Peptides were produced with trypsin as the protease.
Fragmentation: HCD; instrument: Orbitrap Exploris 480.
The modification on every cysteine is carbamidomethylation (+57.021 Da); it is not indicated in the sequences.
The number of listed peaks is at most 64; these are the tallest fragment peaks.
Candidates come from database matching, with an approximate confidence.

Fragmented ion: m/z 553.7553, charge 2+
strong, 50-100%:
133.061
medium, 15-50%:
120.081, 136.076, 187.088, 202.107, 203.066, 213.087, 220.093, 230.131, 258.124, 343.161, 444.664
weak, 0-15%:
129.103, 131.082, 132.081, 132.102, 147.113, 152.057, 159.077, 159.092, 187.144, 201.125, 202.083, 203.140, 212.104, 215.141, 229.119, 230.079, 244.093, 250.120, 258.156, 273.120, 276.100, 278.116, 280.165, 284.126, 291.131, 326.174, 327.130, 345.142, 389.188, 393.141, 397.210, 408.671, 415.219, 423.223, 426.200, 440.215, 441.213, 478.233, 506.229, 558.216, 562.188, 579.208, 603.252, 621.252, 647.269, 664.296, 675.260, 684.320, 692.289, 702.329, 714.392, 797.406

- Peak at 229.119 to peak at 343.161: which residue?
  Difference 114.042, in line with asparagine (N) (residue mass 114.043).

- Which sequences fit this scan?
  LDNYDAPDIA
Estimated confidence: confident
Alternative assignments: none

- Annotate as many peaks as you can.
  136.076 = Y immonium, 201.125 = a2, 203.140 = y2, 229.119 = b2, 343.161 = b3, 397.210 = y4-18, 415.219 = y4, 478.233 = a4, 506.229 = b4, 621.252 = b5, 664.296 = a6, 675.260 = b6-17, 692.289 = b6

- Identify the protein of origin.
  Clathrin heavy chain (cltca, A0A286YAZ4), residues 1051 to 1060 (other genes whose proteins hold it: 2).

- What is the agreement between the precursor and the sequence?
  The computed m/z is 553.7537; the error is therefore +3.0 ppm.